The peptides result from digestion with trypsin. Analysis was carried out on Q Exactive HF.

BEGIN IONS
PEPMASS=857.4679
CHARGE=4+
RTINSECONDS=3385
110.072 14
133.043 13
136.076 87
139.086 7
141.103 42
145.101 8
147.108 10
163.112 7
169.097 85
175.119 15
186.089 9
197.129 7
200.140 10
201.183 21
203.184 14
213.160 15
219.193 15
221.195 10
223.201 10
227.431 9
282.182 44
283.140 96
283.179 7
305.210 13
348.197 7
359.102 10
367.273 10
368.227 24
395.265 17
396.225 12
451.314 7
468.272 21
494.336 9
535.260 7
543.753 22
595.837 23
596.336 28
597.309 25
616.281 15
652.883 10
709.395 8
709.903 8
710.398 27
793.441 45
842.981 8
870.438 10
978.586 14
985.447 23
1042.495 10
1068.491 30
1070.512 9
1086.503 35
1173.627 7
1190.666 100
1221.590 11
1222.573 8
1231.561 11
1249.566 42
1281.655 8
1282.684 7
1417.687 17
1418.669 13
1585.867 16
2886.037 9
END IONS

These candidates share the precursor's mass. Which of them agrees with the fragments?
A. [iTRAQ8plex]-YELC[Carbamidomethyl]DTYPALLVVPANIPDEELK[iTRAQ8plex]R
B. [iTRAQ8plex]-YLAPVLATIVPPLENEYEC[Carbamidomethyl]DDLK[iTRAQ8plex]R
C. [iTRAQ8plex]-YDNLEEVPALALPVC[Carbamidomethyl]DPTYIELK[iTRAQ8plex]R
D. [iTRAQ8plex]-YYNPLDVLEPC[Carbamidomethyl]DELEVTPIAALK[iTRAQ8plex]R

(A)

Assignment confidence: very strong, 99%
Annotated peaks: 133.043 -> immonium C(cam) | 136.076 -> immonium Y | 141.103 -> int(PA-CO) | 169.097 -> int(PA) | 175.119 -> y1 | 197.129 -> int(VP) | 213.160 -> int(LV) | 282.182 -> int(PAL) | 283.140 -> int(PAN) | 305.210 -> tag ion | 395.265 -> int(PALL) | 396.225 -> int(PANI) | 468.272 -> b1 | 595.837 -> y7²⁺ | 596.336 -> y7²⁺+i | 597.309 -> b2 | 709.395 -> y9²⁺ | 709.903 -> y9²⁺+i | 710.398 -> b3 | 793.441 -> y11²⁺ | 842.981 -> y12²⁺ | 870.438 -> b4 | 978.586 -> y5 | 985.447 -> b5 | 1068.491 -> b6-H2O | 1086.503 -> b6 | 1173.627 -> y7-NH3 | 1190.666 -> y7 | 1231.561 -> b7-H2O | 1249.566 -> b7 | 1417.687 -> b9 | 1585.867 -> y11